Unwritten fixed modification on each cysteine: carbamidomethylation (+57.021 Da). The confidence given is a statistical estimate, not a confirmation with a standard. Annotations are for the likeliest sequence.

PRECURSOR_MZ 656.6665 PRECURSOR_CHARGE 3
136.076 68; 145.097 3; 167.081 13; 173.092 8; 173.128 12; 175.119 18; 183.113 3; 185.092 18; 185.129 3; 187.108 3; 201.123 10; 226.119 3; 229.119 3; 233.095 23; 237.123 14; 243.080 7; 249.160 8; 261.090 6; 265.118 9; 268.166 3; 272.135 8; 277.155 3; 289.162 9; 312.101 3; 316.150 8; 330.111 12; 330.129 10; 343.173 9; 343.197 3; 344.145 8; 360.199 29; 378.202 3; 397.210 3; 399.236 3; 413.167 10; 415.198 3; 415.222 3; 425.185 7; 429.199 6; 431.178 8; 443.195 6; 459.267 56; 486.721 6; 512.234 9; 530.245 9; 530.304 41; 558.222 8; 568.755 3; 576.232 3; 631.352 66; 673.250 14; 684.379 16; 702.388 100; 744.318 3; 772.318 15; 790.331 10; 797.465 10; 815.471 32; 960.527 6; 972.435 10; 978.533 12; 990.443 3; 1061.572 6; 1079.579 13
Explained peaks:
mz,ion
175.119,y1 +R
289.162,y2 +N
360.199,y3 +A
459.267,y4 +V
530.304,y5 +A
631.352,y6 +T
702.388,y7 +A
815.471,y8 +I
978.533,y9 +Y
1079.579,y10 +T
261.090,b2 +EM
576.232,b5 +SLD
790.331,b7 +DV
990.443,b9 +VT
272.135,y2-NH3
343.173,y3-NH3
684.379,y7-H2O
797.465,y8-H2O
399.236,y8-H2O++
960.527,y9-H2O
1061.572,y10-H2O
243.080,b2-H2O
330.111,b3-H2O
443.195,b4-H2O
558.222,b5-H2O
673.250,b6-H2O
772.318,b7-H2O
972.435,b9-H2O
233.095,a2
145.097,internal AT-CO
173.092,internal AT
173.128,internal SL-CO
183.113,internal SL-H2O
185.129,internal IA
201.123,internal SL
229.119,internal LD
237.123,internal TY-CO
249.160,internal YI-CO
265.118,internal TY
277.155,internal YI
316.150,internal SLD
330.129,internal DDV
343.197,internal ATAV
344.145,internal LDD
378.202,internal TYI
429.199,internal DDVV
431.178,internal SLDD
136.076,immonium Y
Likeliest peptide: EMSLDDVVTYIATAVANR 99%
Formula: C84H138N22O30S; Monoisotopic mass: 1966.9670 Da; Error: +5.4 ppm; Matched intensity: 88%; Bonds covered: 13 of 17; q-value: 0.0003; Precursor neutral mass: 1966.978 Da

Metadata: Digestion protease: trypsin. Instrument: Q Exactive (fragmentation by HCD).